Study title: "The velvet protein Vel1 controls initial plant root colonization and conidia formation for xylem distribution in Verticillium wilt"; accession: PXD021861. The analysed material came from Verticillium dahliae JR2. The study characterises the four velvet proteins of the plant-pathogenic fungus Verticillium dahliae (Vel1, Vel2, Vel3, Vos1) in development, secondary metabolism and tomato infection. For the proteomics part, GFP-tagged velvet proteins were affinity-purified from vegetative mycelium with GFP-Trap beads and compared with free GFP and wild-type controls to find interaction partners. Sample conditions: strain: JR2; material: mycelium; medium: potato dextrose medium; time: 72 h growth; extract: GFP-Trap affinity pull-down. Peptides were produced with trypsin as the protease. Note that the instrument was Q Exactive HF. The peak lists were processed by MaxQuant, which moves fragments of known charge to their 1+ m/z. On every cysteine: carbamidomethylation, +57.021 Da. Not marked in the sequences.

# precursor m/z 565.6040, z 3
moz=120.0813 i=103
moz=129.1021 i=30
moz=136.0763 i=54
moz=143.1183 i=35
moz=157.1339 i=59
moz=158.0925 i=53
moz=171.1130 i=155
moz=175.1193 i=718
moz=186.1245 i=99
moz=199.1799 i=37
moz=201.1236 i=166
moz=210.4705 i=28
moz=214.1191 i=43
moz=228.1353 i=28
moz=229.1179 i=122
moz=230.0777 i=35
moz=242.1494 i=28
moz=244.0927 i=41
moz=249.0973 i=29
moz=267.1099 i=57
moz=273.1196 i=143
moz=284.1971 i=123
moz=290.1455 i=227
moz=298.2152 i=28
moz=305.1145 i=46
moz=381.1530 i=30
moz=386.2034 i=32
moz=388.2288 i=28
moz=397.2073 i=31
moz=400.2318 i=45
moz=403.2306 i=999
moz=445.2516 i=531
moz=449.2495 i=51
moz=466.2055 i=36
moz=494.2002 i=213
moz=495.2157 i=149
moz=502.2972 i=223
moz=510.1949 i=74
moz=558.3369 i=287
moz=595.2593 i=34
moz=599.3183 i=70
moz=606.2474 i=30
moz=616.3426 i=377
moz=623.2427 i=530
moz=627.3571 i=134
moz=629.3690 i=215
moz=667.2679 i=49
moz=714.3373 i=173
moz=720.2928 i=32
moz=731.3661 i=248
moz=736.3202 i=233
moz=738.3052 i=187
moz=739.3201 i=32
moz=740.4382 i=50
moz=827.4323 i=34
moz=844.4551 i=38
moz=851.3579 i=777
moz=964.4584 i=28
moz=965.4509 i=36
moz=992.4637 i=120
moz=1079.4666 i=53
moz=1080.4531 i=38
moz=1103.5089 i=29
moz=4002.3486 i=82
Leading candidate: (ac)-ADQHEIDLDNVIDR (prob. 99%)
Monoisotopic mass: 1693.7907 Da
Mass error: -0.3 ppm
Share of listed intensity explained: 66%
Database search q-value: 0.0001
Explained peaks: 175.1193 (y1), 290.1455 (y2), 403.2306 (y3), 502.2972 (y4), 616.3426 (y5), 731.3661 (y6), 844.4551 (y7), 494.2002 (b4), 623.2427 (b5), 736.3202 (b6), 851.3579 (b7), 1079.4666 (b9), 158.0925 (y1-NH3), 273.1196 (y2-NH3), 386.2034 (y3-NH3), 599.3183 (y5-NH3), 714.3373 (y6-NH3), 827.4323 (y7-NH3), 466.2055 (a4), 186.1245 (int(NV-CO)), 201.1236 (int(ID-CO)), 214.1191 (int(NV)), 229.1179 (int(ID)), 230.0777 (int(DN)), 244.0927 (int(DQ)), 249.0973 (int(HE-H2O)), 267.1099 (int(HE)), 381.1530 (int(DQH)), 510.1949 (int(DQHE))